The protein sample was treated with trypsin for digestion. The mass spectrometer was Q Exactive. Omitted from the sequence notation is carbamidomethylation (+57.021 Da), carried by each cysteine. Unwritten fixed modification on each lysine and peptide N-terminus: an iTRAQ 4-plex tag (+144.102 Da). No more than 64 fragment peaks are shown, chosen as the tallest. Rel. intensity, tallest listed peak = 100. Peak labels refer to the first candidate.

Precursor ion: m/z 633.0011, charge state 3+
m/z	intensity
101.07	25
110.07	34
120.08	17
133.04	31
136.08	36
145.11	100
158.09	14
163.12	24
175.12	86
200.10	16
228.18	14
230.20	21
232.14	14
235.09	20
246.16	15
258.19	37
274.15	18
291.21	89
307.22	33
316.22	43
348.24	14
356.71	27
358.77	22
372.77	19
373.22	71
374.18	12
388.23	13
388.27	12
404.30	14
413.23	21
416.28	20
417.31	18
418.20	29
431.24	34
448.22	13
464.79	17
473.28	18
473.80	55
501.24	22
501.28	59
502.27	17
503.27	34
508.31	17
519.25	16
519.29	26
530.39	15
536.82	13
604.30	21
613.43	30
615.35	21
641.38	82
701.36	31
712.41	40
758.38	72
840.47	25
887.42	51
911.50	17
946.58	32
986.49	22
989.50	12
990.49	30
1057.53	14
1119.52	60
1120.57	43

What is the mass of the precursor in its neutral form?
Taking the proton mass 1.00728 off the m/z and then multiplying by 3 gives 1895.981 Da.

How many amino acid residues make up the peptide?
17 residues long.

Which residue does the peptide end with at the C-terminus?
Arginine [R].

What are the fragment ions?
- 175.12: y1
- 388.23: y3
- 604.30: y5
- 701.36: y6
- 758.38: y7
- 887.42: y8
- 986.49: y9
- 1057.53: y10
- 431.24: b3
- 641.38: b5
- 712.41: b6
- 840.47: b7
- 911.50: b8
- 158.09: y1-NH3
- 413.23: b3-H2O
- 101.07: imm(Q)
- 145.11: tag ion

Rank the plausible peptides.
QGTPLAQAVEGPSENVR [secure, 99%]

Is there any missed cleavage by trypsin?
Zero.